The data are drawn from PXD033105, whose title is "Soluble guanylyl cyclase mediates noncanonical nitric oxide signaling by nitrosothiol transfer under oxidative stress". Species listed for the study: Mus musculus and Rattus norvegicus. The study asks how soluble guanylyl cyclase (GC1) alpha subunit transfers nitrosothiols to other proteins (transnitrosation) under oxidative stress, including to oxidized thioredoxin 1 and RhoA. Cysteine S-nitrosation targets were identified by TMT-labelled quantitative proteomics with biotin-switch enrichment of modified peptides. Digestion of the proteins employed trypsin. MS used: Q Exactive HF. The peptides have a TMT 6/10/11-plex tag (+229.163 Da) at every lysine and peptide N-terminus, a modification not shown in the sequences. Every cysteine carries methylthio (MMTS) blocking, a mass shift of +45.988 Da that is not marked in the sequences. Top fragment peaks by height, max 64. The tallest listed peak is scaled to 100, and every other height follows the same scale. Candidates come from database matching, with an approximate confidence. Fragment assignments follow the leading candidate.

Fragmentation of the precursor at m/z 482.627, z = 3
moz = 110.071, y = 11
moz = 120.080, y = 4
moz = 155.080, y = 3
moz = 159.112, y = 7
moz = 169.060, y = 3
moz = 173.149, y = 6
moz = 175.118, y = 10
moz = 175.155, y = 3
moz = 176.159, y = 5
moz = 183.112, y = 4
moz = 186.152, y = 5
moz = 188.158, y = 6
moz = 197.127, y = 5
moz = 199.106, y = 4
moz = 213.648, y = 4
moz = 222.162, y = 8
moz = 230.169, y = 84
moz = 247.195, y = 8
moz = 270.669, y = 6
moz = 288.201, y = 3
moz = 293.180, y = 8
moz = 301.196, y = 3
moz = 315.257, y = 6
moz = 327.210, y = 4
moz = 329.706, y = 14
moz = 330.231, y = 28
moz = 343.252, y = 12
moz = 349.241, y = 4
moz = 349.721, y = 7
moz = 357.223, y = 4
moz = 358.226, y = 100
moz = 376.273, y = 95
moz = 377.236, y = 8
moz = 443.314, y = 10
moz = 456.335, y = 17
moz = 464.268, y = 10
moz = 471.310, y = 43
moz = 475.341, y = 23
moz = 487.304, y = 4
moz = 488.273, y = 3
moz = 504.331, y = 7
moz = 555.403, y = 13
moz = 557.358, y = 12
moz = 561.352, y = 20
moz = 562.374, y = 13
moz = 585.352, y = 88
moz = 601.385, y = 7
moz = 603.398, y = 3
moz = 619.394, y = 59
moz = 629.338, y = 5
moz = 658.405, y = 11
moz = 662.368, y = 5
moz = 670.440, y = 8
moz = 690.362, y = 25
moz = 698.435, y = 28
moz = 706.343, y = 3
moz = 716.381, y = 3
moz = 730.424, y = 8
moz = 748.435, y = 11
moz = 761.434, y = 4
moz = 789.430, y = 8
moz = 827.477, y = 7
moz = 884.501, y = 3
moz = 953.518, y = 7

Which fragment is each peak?
cleaved tag (230.169), y4-18(2+) (301.196), a1 (330.231), b1 (358.226), y1 (376.273), a2 (443.314), b2 (471.310), y2 (475.341), a3 (557.358), y3 (562.374), b3 (585.352), y4-18 (601.385), y4 (619.394), a4 (670.440), b4 (698.435), y5-18 (730.424), y5 (748.435), b5 (827.477), b6 (884.501), b7-18 (953.518)

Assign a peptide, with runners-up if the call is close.
QINLEGSVK
Estimated probability: 99%
Another precursor seems to contribute: FSPEVPGQK, charge 3, m/z 482.95; its peaks: b2 (464.268), y2 (504.331), y3 (561.352), y4 (658.405), b4 (690.362), b5 (789.430)